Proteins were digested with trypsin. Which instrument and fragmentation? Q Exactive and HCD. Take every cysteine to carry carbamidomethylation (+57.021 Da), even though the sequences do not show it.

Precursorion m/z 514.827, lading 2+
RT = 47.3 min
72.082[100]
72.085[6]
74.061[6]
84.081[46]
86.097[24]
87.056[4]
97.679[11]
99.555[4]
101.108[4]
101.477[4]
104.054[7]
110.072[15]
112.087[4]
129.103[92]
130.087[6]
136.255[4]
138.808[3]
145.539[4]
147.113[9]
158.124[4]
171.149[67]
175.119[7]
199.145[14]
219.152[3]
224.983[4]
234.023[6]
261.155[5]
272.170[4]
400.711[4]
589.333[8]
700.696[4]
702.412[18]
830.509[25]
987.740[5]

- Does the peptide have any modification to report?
  None to report.

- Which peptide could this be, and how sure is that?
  {"VVKLNLTNK": 0.99}

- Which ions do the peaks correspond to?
  72.08: imm V
129.10: y(1)-H2O
171.15: a(2)
84.08: imm K-NH3
830.51: y(7)
86.10: imm L/I
702.41: y(6)
199.15: b(2)
147.11: y(1)
589.33: y(5)
74.06: imm T
130.09: y(1)-NH3
261.16: y(2)
101.11: imm K
87.06: imm N

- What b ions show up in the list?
  b2.

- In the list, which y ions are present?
  y1, y2, y5, y6 and y7.

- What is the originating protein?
  30s ribosomal protein S17-like protein (LtaPh_3538600, A0A640KTH7, Leishmania tarentolae), residues 195 to 203.